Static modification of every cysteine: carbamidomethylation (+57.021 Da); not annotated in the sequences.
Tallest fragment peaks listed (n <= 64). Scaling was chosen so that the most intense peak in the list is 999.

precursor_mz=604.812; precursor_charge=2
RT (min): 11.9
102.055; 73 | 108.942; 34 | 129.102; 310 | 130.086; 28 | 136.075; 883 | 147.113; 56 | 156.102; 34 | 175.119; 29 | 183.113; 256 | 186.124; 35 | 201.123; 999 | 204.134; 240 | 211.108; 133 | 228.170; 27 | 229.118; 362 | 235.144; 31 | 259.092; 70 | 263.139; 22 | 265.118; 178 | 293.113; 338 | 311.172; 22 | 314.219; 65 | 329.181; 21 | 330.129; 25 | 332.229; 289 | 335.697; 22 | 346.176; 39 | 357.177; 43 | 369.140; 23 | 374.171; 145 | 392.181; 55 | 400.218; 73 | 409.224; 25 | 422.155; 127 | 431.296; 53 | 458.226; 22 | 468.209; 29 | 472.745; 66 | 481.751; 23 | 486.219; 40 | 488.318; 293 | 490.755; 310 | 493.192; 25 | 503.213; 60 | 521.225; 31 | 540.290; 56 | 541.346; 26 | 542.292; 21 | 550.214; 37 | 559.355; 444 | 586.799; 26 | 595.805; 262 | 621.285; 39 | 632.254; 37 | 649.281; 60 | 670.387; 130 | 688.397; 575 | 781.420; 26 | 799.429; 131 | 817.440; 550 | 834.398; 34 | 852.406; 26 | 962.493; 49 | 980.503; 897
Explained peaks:
y1 +K	147.113
y2 +G	204.134
y3 +K	332.229
y4 +V	431.296
y5 +G	488.318
y6 +A	559.355
y7 +E	688.397
y8 +E	817.440
y8^2	409.224
y9 +Y	980.503
y9^2	490.755
y10^2 +V	540.290
b2 +EV	229.118
b3 +Y	392.181
b4 +E	521.225
y1-18	129.102
y1-17	130.086
y2-18	186.124
y3-18	314.219
y7-18	670.387
y7-18^2	335.697
y8-18	799.429
y8-18^2	400.218
y9-18	962.493
y9-18^2	481.751
b2-18	211.108
b3-18	374.171
b4-18	503.213
b5-18	632.254
a1	102.055
a2	201.123
precursor-18^2	595.805
int(VK)	228.170
int(VY-28)	235.144
int(EE)	259.092
int(VY)	263.139
int(YE-28)	265.118
int(YE)	293.113
int(EEA)	330.129
int(EAGV)	357.177
int(YEE)	422.155
int(YEEA)	493.192
imm(Y)	136.075
Leading candidate: EVYEEAGVKGK 99%
PTMs: none; Monoisotopic mass: 1207.6085 Da; Matched intensity: 90%; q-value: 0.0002; Precursor neutral mass: 1207.609 Da; Residues the ladder does not order: none

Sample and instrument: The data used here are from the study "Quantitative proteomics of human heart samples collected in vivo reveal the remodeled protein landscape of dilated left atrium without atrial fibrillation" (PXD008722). Sample source (organism): Homo sapiens. Proteins were subjected to digestion with trypsin. Fragment spectra were generated by HCD and measured on Q Exactive.